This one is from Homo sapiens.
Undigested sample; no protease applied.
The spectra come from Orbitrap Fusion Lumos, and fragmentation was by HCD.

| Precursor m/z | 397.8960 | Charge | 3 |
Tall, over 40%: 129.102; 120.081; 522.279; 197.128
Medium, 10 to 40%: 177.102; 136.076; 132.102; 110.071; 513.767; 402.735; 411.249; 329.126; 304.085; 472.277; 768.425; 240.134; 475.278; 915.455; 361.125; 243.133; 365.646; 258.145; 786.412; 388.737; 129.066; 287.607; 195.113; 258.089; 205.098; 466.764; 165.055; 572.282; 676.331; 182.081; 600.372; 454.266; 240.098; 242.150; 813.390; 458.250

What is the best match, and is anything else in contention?
KETIKGFQQI
Match confidence: confident, 99%
Close rivals: none close

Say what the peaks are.
132.102 is y1 | 258.145 is b2 | 472.277 is b4 | 600.372 is b5 | 402.735 is b7++ | 466.764 is b8++ | 242.150 is y2-H2O | 243.133 is y2-NH3 | 240.134 is b2-H2O | 454.266 is b4-H2O | 458.250 is b8-NH3++ | 522.279 is b9-NH3++ | 120.081 is F immonium

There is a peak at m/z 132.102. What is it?
mz=132.102; ion=y1; description=the last residue (I), charge 1+